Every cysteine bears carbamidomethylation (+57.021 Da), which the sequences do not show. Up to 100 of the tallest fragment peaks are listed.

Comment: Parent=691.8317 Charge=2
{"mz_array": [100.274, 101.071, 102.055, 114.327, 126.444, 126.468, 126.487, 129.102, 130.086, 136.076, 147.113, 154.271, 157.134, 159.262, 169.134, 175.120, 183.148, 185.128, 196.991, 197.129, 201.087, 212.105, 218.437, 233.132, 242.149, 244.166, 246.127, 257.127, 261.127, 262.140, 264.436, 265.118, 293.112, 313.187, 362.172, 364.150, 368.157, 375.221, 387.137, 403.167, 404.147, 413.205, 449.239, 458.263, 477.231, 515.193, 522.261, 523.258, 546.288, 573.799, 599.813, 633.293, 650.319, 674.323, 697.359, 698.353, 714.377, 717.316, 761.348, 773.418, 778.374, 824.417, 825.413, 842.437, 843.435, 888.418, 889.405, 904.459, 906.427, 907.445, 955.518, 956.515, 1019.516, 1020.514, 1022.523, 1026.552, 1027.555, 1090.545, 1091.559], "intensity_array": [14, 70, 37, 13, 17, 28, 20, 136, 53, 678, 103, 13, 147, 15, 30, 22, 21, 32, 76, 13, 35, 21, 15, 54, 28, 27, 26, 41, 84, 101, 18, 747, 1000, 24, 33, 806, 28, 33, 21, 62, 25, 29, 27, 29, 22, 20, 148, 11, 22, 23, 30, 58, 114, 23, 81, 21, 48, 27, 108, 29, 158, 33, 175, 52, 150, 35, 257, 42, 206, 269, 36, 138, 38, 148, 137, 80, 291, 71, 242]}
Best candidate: YEAIQQQM[Oxidation]LDK 99%
Mods: oxidation on M8; Precursor error: -4.3 ppm; Explained intensity: 69%; Bond coverage: 9 of 10; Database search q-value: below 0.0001
Assignments: b2 293.11, b3 364.15, a2 265.12, imm Y 136.08, y7-NH3 889.41, y7 906.43, y6 778.37, y4 522.26, int(AI-CO) 157.13, y1-H2O 129.10, y5 650.32, y6-NH3 761.35, y1 147.11, y2 262.14, int(M[Oxidation]L) 261.13, y9-CH4SO 1026.55, y9 1090.55, imm Q 101.07, y5-NH3 633.29, int(M[Oxidation]L-CO) 233.13, y1-NH3 130.09, y7-CH4SO 842.44, y6-CH4SO 714.38, y8 1019.52, imm E 102.06, y8-CH4SO 955.52, y7-H2O 888.42, int(EA) 201.09, y3 375.22, int(AI) 185.13, int(IQ) 242.15, a4 449.24, int(AIQ) 313.19, b4 477.23

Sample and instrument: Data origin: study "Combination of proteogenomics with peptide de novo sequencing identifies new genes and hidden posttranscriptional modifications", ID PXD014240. This one is from Sordaria macrospora. Protein cleavage by trypsin.